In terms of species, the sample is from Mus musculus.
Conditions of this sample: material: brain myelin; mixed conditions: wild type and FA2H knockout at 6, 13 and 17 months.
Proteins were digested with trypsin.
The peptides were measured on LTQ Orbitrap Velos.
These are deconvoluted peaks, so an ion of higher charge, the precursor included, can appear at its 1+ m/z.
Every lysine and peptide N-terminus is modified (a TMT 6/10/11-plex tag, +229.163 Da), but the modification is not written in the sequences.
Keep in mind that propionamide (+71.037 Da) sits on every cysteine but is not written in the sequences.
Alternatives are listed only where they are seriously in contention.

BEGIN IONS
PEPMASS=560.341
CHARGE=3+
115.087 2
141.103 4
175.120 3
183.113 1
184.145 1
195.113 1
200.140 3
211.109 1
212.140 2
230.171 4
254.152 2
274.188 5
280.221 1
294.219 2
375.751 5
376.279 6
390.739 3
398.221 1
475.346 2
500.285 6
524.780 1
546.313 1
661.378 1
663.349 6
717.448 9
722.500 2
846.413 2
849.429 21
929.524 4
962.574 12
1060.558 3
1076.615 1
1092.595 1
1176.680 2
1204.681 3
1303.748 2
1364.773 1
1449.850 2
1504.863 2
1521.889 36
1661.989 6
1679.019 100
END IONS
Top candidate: KYPDNQVK [99%]
Modifications: only the fixed ones
Chemical formula: C68[13C]12H130N15[15N]3O20
Calculated mass: 1678.0022 Da
Share of listed intensity explained: 57%
Backbone bonds with an ion: 6 of 7
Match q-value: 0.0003
Protein's organism: Mus musculus
Observed mass: 1678.001 Da
Order not fixed by the main ion series: P3-D4
Marked peaks: prec 1679.019, b4 962.574, y4 717.448, y1 376.279, b2++ 375.751, intact tag 230.171, y6 929.524, b6 1204.681, y2 475.346, b1++ 294.219, b7 1303.748, a2 722.500, a6 1176.680, y7 1092.595, b5 1076.615